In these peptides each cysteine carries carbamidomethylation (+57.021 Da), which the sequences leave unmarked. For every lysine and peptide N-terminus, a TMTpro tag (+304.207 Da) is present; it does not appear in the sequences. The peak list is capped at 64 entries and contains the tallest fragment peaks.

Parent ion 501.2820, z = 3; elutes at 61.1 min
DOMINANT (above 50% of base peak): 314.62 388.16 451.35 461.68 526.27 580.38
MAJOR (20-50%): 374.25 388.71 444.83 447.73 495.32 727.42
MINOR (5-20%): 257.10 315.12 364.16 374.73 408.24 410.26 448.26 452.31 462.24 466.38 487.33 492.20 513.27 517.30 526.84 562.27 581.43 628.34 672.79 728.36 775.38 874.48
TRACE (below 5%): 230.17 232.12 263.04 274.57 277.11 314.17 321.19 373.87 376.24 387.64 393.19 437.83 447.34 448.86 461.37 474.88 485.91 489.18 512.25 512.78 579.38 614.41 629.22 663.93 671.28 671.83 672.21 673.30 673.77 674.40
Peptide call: AHDFFEK (confidence 0.99)
Modified residues: only the fixed ones
Calculated mass: 1500.8222 Da
Mass error: +1.3 ppm
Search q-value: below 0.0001
Organism: Streptomyces formicae
Order taken from the database: none
Assignments:
314.62  b_3²⁺
376.24  b_1
388.16  b_4²⁺
437.83  y_4²⁺
451.35  y_1
452.31  y_1+i
461.68  b_5²⁺
513.27  b_2
526.27  b_6²⁺
580.38  y_2
581.43  y_2+i
628.34  b_3
629.22  b_3+i
727.42  y_3
728.36  y_3+i
775.38  b_4
874.48  y_4

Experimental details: The analysed material came from Streptomyces formicae. Conditions of this sample: material: whole-cell biomass; medium: SFM agar; time: 5 days growth. Digestion of the proteins employed trypsin. Instrument: Orbitrap Eclipse, CID. Expect fragment mass errors of up to 0.5 m/z.